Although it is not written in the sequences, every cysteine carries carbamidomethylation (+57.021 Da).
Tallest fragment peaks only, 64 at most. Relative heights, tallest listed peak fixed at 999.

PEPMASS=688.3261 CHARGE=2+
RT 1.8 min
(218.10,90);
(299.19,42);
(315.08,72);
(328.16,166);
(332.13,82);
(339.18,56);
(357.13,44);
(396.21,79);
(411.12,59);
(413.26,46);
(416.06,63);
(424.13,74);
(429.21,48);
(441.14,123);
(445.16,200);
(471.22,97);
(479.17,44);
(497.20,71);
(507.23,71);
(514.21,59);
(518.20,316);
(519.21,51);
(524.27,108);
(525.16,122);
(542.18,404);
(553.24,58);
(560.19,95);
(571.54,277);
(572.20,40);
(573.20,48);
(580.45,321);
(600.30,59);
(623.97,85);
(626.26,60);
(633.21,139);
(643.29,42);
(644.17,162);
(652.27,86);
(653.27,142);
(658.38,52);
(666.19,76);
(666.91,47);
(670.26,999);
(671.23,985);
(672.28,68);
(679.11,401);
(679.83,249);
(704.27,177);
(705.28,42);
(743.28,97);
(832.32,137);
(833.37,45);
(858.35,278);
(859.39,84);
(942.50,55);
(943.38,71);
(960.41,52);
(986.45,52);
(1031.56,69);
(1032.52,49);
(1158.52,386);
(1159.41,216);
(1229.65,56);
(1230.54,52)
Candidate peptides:
- TDQAQKADGAGDAK - near certain
Mods: none
Elemental formula: C54H90N18O24
Monoisotopic mass: 1374.6375 Da
Matched intensity: 39%
Cleavages seen: 9 of 13
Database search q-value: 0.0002
Marked peaks: 218.10 is y2; 518.20 is y6; 633.21 is y7; 704.27 is y8; 832.32 is y9; 960.41 is y10; 1031.56 is y11; 580.45 is y12^2+; 416.06 is b4; 672.28 is b6; 743.28 is b7; 858.35 is b8; 986.45 is b10; 1158.52 is b12; 315.08 is y3-H2O; 942.50 is y10-H2O; 943.38 is y10-NH3; 328.16 is b3-NH3; 679.11 is p-H2O^2+; 519.21 is y6 M+1; 705.28 is y8 M+1; 833.37 is y9 M+1; 859.39 is b8 M+1; 1032.52 is y11 M+1; 1159.41 is b12 M+1

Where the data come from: Taxon: Rattus norvegicus. Peptides were produced with trypsin as the protease. Measurements were performed with LTQ Orbitrap Velos as the instrument. Expect fragment mass errors of up to 0.5 m/z.